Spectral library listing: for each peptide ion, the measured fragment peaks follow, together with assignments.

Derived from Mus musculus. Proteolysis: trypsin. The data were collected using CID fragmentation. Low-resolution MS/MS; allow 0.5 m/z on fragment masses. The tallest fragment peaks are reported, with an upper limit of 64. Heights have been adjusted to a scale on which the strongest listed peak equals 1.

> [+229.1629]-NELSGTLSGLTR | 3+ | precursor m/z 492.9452
487.01 Th / 1.00 = parent-H2O(3+);
516.34 Th / 0.28 = b8(2+) or y5-NH3;
472.84 Th / 0.25 = b7(2+);
463.82 Th / 0.22 = b7-H2O(2+);
533.26 Th / 0.20 = y5;
471.44 Th / 0.17;
446.25 Th / 0.15 = y4;
484.06 Th / 0.14;
481.07 Th / 0.13;
416.33 Th / 0.11 = b6(2+);
456.24 Th / 0.07 = b2-NH3;
486.36 Th / 0.07;
601.43 Th / 0.06 = b10(2+);
651.83 Th / 0.05 = b11(2+);
535.82 Th / 0.05 = b9-H2O(2+);
529.20 Th / 0.05;
828.28 Th / 0.05;
487.74 Th / 0.05;
569.19 Th / 0.05 = b3-NH3;
462.47 Th / 0.05;
668.26 Th / 0.04;
317.16 Th / 0.04;
474.96 Th / 0.04;
389.21 Th / 0.03 = y3;
457.46 Th / 0.03;
402.67 Th / 0.03 = y8(2+);
276.18 Th / 0.02 = y2;
646.20 Th / 0.02 = y6;
447.23 Th / 0.02 = y4 M+1;
414.84 Th / 0.02;
534.34 Th / 0.02 = y5 M+1;
507.29 Th / 0.02;
666.20 Th / 0.02;
795.24 Th / 0.02;
523.37 Th / 0.02;
831.24 Th / 0.02;
319.16 Th / 0.02;
439.13 Th / 0.01;
323.80 Th / 0.01;
669.28 Th / 0.01;
829.23 Th / 0.01;
570.22 Th / 0.01 = b3-NH3 M+1;
325.24 Th / 0.01;
482.13 Th / 0.01;
393.81 Th / 0.01;
433.33 Th / 0.01
Est. probability: 99%